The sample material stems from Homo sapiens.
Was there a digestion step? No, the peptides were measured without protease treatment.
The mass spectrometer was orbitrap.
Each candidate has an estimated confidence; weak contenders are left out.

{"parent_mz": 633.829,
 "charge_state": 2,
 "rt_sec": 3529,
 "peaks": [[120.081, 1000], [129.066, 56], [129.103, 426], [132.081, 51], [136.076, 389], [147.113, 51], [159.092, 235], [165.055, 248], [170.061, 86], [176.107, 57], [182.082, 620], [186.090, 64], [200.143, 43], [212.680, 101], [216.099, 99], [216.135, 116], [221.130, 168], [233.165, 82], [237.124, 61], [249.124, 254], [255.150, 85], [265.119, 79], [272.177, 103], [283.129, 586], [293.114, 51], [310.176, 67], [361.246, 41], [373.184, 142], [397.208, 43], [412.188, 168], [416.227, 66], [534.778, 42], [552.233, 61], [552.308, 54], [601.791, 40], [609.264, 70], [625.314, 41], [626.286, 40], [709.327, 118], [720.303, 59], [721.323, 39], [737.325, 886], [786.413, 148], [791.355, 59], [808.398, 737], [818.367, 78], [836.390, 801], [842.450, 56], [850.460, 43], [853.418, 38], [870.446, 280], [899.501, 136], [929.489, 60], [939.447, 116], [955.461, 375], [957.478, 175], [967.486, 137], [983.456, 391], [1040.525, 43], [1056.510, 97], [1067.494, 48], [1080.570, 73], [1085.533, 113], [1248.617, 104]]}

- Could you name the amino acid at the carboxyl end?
  Tyrosine, written Y.

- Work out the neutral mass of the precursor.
  A neutral mass of 1265.643 Da follows from (m/z − 1.00728) × 2.

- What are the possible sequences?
  WLDRLGESKY 99%

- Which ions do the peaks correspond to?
  182.08 is y1; 310.18 is y2; 397.21 is y3; 967.49 is y8; 1080.57 is y9; 870.45 is b7; 957.48 is b8; 853.42 is b7-NH3; 534.78 is b9-NH3++; 272.18 is a2; 842.45 is a7; 929.49 is a8; 625.31 is parent-NH3++; 136.08 is immonium Y; 159.09 is immonium W

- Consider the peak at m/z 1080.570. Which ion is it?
  m/z 1080.570: y9, the last 9 residues (LDRLGESKY), charge 1+.

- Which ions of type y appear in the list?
  y1, y2, y3, y8 and y9.

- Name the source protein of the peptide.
  Methionine aminopeptidase 2 (METAP2, P50579), residues 419 to 428.

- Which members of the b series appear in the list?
  b7 and b8.